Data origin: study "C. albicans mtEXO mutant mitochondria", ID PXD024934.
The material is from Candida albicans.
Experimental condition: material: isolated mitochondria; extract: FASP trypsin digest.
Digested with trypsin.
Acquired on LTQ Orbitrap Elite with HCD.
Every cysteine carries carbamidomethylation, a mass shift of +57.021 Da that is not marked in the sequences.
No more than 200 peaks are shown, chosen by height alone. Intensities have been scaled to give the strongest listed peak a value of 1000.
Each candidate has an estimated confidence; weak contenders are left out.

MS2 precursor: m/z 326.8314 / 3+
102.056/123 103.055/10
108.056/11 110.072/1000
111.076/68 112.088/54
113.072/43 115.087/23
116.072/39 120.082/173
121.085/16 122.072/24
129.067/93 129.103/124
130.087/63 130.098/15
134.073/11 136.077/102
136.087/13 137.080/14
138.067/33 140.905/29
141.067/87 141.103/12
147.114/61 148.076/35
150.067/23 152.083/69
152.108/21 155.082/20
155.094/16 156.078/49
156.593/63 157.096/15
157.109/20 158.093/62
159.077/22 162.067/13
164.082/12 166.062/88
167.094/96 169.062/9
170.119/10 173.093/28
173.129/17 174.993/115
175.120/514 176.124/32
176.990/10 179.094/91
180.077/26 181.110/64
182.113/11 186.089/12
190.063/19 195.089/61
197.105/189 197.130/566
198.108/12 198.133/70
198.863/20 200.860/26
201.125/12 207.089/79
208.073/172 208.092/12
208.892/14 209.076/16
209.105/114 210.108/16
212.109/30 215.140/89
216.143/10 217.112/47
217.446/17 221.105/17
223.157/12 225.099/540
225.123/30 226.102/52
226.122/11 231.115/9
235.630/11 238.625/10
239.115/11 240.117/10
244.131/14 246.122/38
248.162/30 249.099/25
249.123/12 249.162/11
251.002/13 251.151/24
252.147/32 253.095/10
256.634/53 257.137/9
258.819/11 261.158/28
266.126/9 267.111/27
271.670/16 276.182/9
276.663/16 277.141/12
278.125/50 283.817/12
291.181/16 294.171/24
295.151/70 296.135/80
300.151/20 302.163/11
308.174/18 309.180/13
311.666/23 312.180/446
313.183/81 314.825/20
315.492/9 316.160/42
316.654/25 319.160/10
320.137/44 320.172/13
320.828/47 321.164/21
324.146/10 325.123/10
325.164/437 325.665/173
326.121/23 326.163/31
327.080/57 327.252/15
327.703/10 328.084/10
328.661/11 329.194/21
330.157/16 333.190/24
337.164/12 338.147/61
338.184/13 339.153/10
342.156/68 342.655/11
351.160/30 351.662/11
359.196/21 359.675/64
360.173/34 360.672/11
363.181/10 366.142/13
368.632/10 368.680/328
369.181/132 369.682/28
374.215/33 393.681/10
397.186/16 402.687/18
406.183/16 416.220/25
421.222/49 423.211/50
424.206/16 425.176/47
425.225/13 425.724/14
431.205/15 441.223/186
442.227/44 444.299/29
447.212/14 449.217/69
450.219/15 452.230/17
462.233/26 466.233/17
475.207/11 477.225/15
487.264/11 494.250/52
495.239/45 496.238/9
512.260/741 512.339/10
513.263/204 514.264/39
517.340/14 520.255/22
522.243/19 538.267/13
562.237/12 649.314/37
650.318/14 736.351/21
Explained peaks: {"175.120": "y1", "312.180": "y2", "156.593": "y2++", "441.223": "y3", "512.260": "y4", "256.634": "y4++", "649.314": "y5", "325.164": "y5++", "217.112": "y5+++", "736.351": "y6", "368.680": "y6++", "246.122": "y6+++", "425.225": "y7++", "283.817": "y7+++", "538.267": "b5", "402.687": "b7++", "157.109": "y1-H2O", "158.093": "y1-NH3", "294.171": "y2-H2O", "295.151": "y2-NH3", "423.211": "y3-H2O", "212.109": "y3-H2O++", "494.250": "y4-H2O", "495.239": "y4-NH3", "316.160": "y5-H2O++", "359.675": "y6-H2O++", "416.220": "y7-H2O++", "225.123": "b2-H2O", "449.217": "b4-H2O", "520.255": "b5-H2O", "393.681": "b7-H2O++", "102.056": "a1", "215.140": "a2", "320.828": "p-H2O+++", "173.129": "LS-CO internal", "181.110": "HA-CO internal", "197.105": "SH-CO internal", "201.125": "LS internal", "207.089": "SH-H2O internal", "209.105": "HA internal", "225.099": "SH internal", "239.115": "EH-CO internal", "249.099": "EH-H2O internal", "267.111": "EH internal", "278.125": "SHA-H2O internal", "296.135": "SHA internal", "320.137": "HAE-H2O internal", "320.172": "LSH-H2O internal", "338.147": "HAE internal", "338.184": "LSH internal", "475.207": "HAEH internal", "110.072": "imm. H", "112.088": "imm. R-NH3", "111.076": "imm. H 13C", "157.096": "y2++ 13C", "176.124": "y1 13C", "182.113": "HA-CO internal 13C", "198.108": "SH-CO internal 13C", "208.092": "SH-H2O internal 13C", "210.108": "HA internal 13C", "216.143": "a2 13C", "217.446": "y5+++ 13C", "226.102": "SH internal 13C", "257.137": "y4++ 13C", "313.183": "y2 13C", "321.164": "p-H2O+++ 13C", "325.665": "y5++ 13C", "339.153": "HAE internal 13C", "360.173": "y6-H2O++ 13C", "360.672": "y6-H2O++ 13C2", "369.181": "y6++ 13C", "369.682": "y6++ 13C2", "425.724": "y7++ 13C", "442.227": "y3 13C", "450.219": "b4-H2O 13C", "496.238": "y4-NH3 13C", "513.263": "y4 13C", "514.264": "y4 13C2", "650.318": "y5 13C"}
Suggested sequence: ELSHAEHR [99%]
Modifications: none
Elemental formula: C40H63N15O14
Calculated monoisotopic mass: 977.4679 Da
Error: +4.6 ppm
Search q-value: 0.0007
From protein: Cytochrome c oxidase subunit (COX13, Q5ALV9)
Precursor neutral mass: 977.472 Da
Peptide ends: one end was not made by the enzyme
Order not shown by the fragments: none